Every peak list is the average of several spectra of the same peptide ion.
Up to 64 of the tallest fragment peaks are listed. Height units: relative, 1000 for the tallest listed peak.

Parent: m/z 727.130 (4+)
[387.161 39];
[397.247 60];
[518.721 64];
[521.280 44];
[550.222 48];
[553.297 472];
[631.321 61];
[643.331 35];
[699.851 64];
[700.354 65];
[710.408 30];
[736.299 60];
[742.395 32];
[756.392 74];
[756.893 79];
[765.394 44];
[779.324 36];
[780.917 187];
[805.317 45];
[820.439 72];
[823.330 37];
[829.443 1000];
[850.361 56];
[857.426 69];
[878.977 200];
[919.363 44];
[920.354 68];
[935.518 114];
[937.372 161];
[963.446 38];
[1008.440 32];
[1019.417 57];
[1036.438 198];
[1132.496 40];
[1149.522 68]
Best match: WAEYWSNVLVPPNLASRPDVVDHLK [90%]
PTMs: none
Calculated monoisotopic mass: 2904.4923 Da
Cleavages seen: 11 of 24
Order taken from the database: W1-E3, P12-D19, V20-D22, H23-K25
Assigned peaks:
y15++ 829.443
y15+++ 553.297
y16++ 878.977
b8 1036.438
y14++ 780.917
b7 937.372
y17++ 935.518
y15-H2O++ 820.439
b9 1149.522
y3 397.247
b5 736.299
b8-NH3 1019.417
b4 550.222
b6-H2O 805.317
b7-H2O 919.363
b9-NH3 1132.496
b3 387.161
b6 823.330
a8 1008.440
y6 710.408

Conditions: The analysed material came from Zea mays. Fragmentation method: CID.